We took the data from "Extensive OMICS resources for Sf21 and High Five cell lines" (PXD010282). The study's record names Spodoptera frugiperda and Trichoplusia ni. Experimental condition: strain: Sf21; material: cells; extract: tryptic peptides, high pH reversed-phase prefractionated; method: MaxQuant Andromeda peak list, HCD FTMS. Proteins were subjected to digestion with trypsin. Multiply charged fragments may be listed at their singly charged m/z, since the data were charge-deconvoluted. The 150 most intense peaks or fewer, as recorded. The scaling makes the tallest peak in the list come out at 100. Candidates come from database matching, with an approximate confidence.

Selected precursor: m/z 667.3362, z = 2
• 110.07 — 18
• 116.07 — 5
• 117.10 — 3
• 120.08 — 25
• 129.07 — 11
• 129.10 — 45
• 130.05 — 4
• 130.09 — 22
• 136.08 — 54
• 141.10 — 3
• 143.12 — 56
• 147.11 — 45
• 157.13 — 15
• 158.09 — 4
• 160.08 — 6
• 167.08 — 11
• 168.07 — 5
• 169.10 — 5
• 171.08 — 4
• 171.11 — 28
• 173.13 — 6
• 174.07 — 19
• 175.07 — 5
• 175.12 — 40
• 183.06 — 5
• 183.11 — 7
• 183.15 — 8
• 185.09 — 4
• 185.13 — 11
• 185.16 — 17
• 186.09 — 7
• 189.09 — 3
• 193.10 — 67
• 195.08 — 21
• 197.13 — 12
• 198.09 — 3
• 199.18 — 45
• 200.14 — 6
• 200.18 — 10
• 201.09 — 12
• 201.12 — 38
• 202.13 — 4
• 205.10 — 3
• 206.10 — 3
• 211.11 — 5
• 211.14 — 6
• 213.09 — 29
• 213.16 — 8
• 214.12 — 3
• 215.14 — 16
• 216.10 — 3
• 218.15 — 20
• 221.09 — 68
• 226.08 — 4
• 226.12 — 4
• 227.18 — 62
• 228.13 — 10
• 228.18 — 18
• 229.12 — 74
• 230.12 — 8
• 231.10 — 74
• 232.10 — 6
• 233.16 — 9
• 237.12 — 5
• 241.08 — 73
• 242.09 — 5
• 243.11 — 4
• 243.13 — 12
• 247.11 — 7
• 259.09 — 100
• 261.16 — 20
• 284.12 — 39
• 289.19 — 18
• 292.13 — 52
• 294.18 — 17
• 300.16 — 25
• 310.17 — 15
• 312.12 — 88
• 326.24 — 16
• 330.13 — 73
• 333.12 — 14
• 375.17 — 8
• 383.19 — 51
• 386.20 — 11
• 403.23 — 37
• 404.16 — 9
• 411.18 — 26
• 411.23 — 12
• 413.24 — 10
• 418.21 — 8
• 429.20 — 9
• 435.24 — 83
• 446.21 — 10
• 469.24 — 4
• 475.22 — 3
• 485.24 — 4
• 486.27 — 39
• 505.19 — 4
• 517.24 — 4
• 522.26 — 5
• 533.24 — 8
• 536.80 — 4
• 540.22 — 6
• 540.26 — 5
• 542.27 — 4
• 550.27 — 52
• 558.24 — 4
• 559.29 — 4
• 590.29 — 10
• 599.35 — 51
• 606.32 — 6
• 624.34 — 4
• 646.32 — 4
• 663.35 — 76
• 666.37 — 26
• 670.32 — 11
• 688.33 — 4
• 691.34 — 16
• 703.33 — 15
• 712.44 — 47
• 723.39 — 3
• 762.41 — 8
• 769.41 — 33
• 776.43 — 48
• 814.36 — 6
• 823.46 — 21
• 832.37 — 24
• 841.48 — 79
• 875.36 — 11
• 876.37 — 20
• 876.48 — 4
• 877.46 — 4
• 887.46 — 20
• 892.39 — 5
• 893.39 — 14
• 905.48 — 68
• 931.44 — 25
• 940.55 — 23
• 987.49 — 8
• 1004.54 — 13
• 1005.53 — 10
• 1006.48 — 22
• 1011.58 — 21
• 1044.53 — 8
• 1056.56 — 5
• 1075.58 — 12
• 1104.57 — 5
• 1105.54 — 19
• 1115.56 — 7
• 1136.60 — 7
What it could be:
1) EEAVEIIM[+15.9949]NAAK	very high, 99%
Formula: C56H96N14O21S
Monoisotopic mass: 1332.6595 Da
Intensity explained: 45%
Bonds covered: 10 of 11
Measured neutral mass: 1332.658 Da
Order taken from the database: none
Labelled peaks: 129.10 -> y1-H2O; 130.09 -> y1-NH3; 147.11 -> y1; 200.14 -> y2-H2O; 201.12 -> y2-NH3; 202.13 -> y2-NH3 M+1; 218.15 -> y2; 231.10 -> a2; 232.10 -> a2 M+1; 241.08 -> b2-H2O; 242.09 -> b2-H2O M+1; 259.09 -> b2; 289.19 -> y3; 300.16 -> internal-EAV; 312.12 -> b3-H2O; 330.13 -> b3; 333.12 -> internal-M[+15.9949]NA; 375.17 -> internal-IM[+15.9949]N; 386.20 -> y4-NH3; 403.23 -> y4; 404.16 -> internal-M[+15.9949]NAA; 413.24 -> internal-AVEI; 429.20 -> b4; 446.21 -> internal-IM[+15.9949]NA; 486.27 -> y5-CH4SO; 533.24 -> y5-NH3; 550.27 -> y5; 558.24 -> b5; 599.35 -> y6-CH4SO; 663.35 -> y6; 712.44 -> y7-CH4SO; 776.43 -> y7; 841.48 -> y8-CH4SO; 887.46 -> y8-H2O; 905.48 -> y8; 931.44 -> b8; 940.55 -> y9-CH4SO; 1004.54 -> y9; 1011.58 -> y10-CH4SO; 1075.58 -> y10